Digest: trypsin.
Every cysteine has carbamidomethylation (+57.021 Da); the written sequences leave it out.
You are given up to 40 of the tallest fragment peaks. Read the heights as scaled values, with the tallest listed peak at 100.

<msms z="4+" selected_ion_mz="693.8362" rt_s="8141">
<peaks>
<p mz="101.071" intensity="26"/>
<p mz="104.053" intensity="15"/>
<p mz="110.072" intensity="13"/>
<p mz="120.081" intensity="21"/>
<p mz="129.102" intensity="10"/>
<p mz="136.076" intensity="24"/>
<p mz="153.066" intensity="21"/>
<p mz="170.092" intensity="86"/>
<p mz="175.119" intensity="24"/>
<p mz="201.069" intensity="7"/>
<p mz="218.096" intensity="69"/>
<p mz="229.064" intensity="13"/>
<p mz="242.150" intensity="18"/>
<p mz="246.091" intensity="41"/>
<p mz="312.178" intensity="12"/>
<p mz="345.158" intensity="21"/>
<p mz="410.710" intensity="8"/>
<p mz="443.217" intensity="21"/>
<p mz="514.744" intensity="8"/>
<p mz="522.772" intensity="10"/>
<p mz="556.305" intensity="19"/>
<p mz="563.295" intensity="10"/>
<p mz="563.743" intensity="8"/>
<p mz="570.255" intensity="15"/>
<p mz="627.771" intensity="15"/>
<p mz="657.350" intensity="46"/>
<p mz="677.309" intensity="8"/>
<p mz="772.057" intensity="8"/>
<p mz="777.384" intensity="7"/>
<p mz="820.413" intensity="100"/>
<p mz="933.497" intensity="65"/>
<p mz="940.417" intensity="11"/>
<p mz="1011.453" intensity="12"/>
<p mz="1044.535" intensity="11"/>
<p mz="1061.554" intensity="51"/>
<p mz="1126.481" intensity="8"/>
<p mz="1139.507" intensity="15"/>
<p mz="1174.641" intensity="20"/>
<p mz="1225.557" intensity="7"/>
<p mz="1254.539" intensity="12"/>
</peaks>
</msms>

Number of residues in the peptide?
23 amino acid residues.

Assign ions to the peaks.
820.413 -> y6, 218.096 -> a2, 933.497 -> y7, 1061.554 -> y8, 657.350 -> y5, 246.091 -> b2, 101.071 -> imm(Q), 136.076 -> imm(Y), 175.119 -> y1, 120.081 -> imm(F), 345.158 -> b3, 443.217 -> y3, 1174.641 -> y9, 556.305 -> y4, 242.150 -> int QL, 104.053 -> imm(M), 110.072 -> imm(H), 229.064 -> b2-NH3, 312.178 -> y2, 1044.535 -> y8-NH3, 563.295 -> int PSQHI, 522.772 -> y8-NH3^2, 410.710 -> y6^2

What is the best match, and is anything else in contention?
NMVDPSQHIFDDAQLQIYTLMHR
Estimated probability: 99%
Lower-ranked matches: none

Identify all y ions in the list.
y1, y2, y3, y4, y5, y6, y7, y8 and y9.

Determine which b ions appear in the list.
b2 and b3.

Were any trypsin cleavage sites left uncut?
No missed cleavages.

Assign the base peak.
Ion y6 is the peak at m/z 820.413: the last 6 residues (YTLMHR), charge 1+.